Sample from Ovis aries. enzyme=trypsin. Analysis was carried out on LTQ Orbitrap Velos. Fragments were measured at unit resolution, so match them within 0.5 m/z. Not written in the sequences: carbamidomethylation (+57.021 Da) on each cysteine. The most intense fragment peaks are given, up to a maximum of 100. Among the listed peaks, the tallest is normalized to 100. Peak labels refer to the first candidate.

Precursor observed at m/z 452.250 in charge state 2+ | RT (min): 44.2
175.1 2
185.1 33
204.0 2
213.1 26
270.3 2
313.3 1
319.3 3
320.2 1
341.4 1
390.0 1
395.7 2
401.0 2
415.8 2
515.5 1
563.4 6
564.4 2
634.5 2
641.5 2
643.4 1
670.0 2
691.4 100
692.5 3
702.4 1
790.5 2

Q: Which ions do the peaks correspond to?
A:
563.4	y5
691.4	y7
790.5	y8
213.1	b2
270.3	b3
185.1	a2
564.4	y5 13C
692.5	y7 13C

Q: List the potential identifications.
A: LVGADPFGK
Certainty: 99%
Runners-up: none

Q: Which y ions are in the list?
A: y5, y7 and y8.

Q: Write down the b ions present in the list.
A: b2 and b3.

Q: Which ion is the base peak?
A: The signal at m/z 691.4 corresponds to y7, namely the last 7 residues (GADPFGK), charge 1+.